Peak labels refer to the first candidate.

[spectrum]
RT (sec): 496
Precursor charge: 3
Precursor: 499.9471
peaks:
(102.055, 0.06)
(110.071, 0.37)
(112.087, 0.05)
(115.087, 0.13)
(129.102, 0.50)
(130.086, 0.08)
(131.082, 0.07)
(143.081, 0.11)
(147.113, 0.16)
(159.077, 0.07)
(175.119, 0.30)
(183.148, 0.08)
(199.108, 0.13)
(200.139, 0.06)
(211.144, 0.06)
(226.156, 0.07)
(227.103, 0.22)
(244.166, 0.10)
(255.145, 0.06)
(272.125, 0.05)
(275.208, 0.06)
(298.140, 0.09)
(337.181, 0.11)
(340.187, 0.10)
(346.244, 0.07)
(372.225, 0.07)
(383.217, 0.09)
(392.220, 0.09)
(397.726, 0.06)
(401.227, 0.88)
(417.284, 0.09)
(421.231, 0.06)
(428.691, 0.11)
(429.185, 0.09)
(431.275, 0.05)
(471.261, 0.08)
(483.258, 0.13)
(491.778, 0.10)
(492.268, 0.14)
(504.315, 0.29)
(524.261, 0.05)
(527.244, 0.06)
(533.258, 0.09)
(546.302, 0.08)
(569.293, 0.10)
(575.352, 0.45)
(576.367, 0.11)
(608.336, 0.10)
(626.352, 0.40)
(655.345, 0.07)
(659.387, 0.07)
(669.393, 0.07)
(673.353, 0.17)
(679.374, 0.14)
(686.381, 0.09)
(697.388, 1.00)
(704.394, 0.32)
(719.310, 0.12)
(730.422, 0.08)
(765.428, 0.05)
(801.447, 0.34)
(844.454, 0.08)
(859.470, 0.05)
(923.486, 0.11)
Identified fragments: 147.11 y1 +K | 275.21 y2 +K | 346.24 y3 +A | 417.28 y4 +A | 504.32 y5 +S | 575.35 y6 +A | 704.39 y7 +E | 801.45 y8 +P | 401.23 y8++ | 226.16 b2 +KP | 626.35 b6 | 697.39 b7 +A | 397.73 b8++ +P | 923.49 b9 +E | 129.10 y1-H2O | 130.09 y1-NH3 | 686.38 y7-H2O | 392.22 y8-H2O++ | 608.34 b6-H2O | 679.37 b7-H2O | 669.39 a7 | 115.09 int(AA-CO) | 131.08 int(TG-CO) | 143.08 int(AA) | 159.08 int(TG) | 183.15 int(PL-CO) | 199.11 int(PE-CO) | 200.14 int(AK) | 211.14 int(PL) | 227.10 int(PE) | 298.14 int(APE) | 340.19 int(PLE) | 527.24 int(PEASAA) | 569.29 int(PLETGA) | 102.06 Imm-E
Matches:
* KPLETGAPEASAAKK | 99%
Elemental formula: C65H112N18O22
Calculated monoisotopic mass: 1496.8199 Da
Share of listed intensity explained: 69%
Bonds covered: 10 of 14
Protein match: Uncharacterized protein (Amuc_1129, B2UR70)
Observed mass: 1496.819 Da

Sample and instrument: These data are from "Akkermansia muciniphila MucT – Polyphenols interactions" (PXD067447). The sample comes from Akkermansia muciniphila ATCC BAA-835. Sample conditions: strain: MucT (ATCC BAA-835); material: cells; medium: basal medium; treatment: vehicle control; time: 21 h. Digestion enzyme: trypsin. Fragment spectra were generated by HCD and measured on Orbitrap Exploris 480.